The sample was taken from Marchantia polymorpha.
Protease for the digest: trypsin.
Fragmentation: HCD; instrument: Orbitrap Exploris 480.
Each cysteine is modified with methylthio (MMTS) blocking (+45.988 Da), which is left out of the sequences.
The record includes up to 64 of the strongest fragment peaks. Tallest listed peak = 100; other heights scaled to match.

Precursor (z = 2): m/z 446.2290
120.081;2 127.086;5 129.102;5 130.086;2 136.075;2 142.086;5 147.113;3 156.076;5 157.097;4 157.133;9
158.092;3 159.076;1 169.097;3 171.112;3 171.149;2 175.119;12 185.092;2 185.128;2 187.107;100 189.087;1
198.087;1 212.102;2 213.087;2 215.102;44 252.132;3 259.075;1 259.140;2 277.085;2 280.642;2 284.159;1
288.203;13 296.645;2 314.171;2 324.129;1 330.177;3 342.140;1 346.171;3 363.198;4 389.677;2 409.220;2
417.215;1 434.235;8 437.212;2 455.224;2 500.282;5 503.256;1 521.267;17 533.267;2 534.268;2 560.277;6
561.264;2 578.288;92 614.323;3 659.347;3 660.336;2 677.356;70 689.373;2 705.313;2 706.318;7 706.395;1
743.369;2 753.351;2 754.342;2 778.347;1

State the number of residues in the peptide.
The peptide is 9 residues long.

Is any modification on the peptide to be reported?
Negative.

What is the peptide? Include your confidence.
1. DVVGSASTR, 99%

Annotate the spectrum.
175.119  y(1)
363.198  y(3)
434.235  y(4)
521.267  y(5)
578.288  y(6)
677.356  y(7)
215.102  b(2)
314.171  b(3)
158.092  y(1)-17
259.140  y(2)-17
346.171  y(3)-17
503.256  y(5)-18
252.132  y(5)-18^2
560.277  y(6)-18
561.264  y(6)-17
280.642  y(6)-18^2
659.347  y(7)-18
660.336  y(7)-17
330.177  y(7)-18^2
187.107  a(2)
129.102  int. VG-28
157.097  int. VG
159.076  int. SA
189.087  int. ST